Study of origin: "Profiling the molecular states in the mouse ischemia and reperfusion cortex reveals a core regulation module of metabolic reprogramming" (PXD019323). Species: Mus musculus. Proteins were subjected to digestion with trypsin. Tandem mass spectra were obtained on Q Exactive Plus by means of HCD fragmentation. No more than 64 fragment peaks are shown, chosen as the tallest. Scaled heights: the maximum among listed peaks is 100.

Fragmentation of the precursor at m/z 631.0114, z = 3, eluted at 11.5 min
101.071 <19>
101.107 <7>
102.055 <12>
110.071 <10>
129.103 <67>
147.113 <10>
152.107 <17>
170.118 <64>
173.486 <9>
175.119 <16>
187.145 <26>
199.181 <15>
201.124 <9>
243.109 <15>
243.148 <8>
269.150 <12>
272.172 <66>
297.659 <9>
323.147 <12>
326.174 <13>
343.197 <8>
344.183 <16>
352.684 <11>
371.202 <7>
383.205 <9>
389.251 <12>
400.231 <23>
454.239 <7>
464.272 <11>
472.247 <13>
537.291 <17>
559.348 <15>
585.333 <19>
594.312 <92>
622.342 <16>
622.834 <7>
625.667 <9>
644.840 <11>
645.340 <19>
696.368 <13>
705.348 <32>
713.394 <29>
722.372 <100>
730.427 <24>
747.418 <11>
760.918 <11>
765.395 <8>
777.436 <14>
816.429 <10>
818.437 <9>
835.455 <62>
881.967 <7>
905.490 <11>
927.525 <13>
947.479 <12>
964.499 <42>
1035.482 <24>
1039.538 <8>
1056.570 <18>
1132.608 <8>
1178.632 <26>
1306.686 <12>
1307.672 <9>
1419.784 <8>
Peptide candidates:
  KNQTLQK[hydroxyisobutyryl]EIQGHQPR (90%)
Cleavages seen: 14 of 14 | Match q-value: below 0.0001 | Protein: Spectrin beta chain, non-erythrocytic 1 (Sptbn1, Q62261) | Species: Mus musculus | Observed mass: 1890.012 Da
Matched peaks: 175.12 = y(1); 272.17 = y(2); 400.23 = y(3); 537.29 = y(4); 269.15 = y(4)(2+); 594.31 = y(5); 297.66 = y(5)(2+); 722.37 = y(6); 835.46 = y(7); 964.50 = y(8); 1178.63 = y(9); 1306.69 = y(10); 1419.78 = y(11); 760.92 = y(12)(2+); 881.97 = y(14)(2+); 243.15 = b(2); 371.20 = b(3); 472.25 = b(4); 585.33 = b(5); 713.39 = b(6); 927.53 = b(7); 464.27 = b(7)(2+); 1056.57 = b(8); 383.21 = y(3)-NH3; 705.35 = y(6)-NH3; 818.44 = y(7)-NH3; 947.48 = y(8)-NH3; 644.84 = y(10)-H2O(2+); 645.34 = y(10)-NH3(2+); 816.43 = y(13)-NH3(2+); 454.24 = b(4)-H2O; 696.37 = b(6)-NH3; 1039.54 = b(8)-NH3; 101.11 = a(1); 243.11 = int. NQ; 323.15 = int. QGH; 326.17 = int. K[hydroxyisobutyryl]E-H2O; 343.20 = int. QK[hydroxyisobutyryl]; 344.18 = int. K[hydroxyisobutyryl]E; 101.07 = imm. Q; 102.06 = imm. E; 110.07 = imm. H